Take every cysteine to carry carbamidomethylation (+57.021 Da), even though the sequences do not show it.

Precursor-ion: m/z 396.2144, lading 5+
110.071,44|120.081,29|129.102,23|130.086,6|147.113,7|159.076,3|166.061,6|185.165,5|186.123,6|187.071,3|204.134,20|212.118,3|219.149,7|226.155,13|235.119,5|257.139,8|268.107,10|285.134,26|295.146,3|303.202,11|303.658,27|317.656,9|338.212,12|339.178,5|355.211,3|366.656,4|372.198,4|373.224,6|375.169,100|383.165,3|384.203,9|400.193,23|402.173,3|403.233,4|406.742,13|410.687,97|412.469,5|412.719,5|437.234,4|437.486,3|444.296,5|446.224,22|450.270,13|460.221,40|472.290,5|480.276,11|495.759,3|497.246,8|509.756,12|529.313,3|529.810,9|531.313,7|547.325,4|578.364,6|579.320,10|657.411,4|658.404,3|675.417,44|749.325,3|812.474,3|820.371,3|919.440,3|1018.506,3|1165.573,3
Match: RENPHDAVVFHPKFVGK (0.99)
Elemental formula: C91H137N27O23 | Precursor error: -1.2 ppm | Protein match: Porphobilinogen deaminase (HMBS, P08397) | Order not shown by the fragments: R1-N3
Fragment assignments:
mz,ion
147.113,y1 +K
204.134,y2 +G
303.202,y3 +V
450.270,y4 +F
578.364,y5 +K
675.417,y6 +P
338.212,y6 2+
812.474,y7 +H
406.742,y7 2+
480.276,y8 2+ +F
529.810,y9 2+ +V
400.193,b3 +REN
497.246,b4 +P
317.656,b5 2+ +H
749.325,b6 +D
375.169,b6 2+
820.371,b7 +A
410.687,b7 2+
919.440,b8 +V
460.221,b8 2+
1018.506,b9 +V
509.756,b9 2+
1165.573,b10 +F
129.102,y1-H2O
130.086,y1-NH3
186.123,y2-H2O
383.165,b3-NH3
366.656,b6-NH3 2+
402.173,b7-NH3 2+
372.198,a3
159.076,int DA-CO
187.071,int DA
226.155,int PK
235.119,int PH
257.139,int FH-CO
285.134,int FH
373.224,int PKF
384.203,int VFH
472.290,int PKFV
529.313,int PKFVG
110.071,Imm-H
120.081,Imm-F

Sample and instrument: The material is from Homo sapiens. Protease for the digest: trypsin. Fragmentation method: HCD.